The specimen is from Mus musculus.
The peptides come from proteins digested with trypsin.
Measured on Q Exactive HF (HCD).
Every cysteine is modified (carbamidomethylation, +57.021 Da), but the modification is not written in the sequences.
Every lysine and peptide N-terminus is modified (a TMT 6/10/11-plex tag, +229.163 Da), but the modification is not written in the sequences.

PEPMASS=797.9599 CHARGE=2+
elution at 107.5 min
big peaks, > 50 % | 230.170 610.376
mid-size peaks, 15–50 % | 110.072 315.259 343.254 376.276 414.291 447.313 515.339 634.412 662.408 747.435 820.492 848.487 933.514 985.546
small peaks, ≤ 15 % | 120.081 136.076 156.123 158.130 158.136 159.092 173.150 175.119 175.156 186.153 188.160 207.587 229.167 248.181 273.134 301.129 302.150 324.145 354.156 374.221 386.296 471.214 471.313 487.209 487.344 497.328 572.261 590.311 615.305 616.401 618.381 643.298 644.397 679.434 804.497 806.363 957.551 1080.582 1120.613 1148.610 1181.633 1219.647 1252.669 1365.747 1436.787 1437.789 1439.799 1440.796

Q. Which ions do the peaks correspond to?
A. y1 +K = 376.276 | y2 +A = 447.313 | y3 +Y = 610.376 | y4 +H = 747.435 | y4²⁺ = 374.221 | y5 +W = 933.514 | y6 +F = 1080.582 | y7 +T = 1181.633 | y8 +A = 1252.669 | b1 +L = 343.254 | b2 +A = 414.291 | b3 +T = 515.339 | b4 +F = 662.408 | b5 +W = 848.487 | b6 +H = 985.546 | b7 +Y = 1148.610 | b8 +A = 1219.647 | b3-H2O = 497.328 | b4-H2O = 644.397 | a1 = 315.259 | a2 = 386.296 | a3 = 487.344 | a4 = 634.412 | a5 = 820.492 | a6 = 957.551 | a7 = 1120.613 | internal HY-CO = 273.134 | internal HY = 301.129 | internal WH = 324.145 | internal FWH = 471.214 | internal WHY = 487.209 | internal TFWH = 572.261 | imm(H) = 110.072 | imm(F) = 120.081 | imm(Y) = 136.076 | imm(W) = 159.092 | intact tag = 230.170

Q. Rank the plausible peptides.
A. LATFWHYAK 99%

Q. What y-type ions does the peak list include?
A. y1, y2, y3, y4, y5, y6, y7 and y8.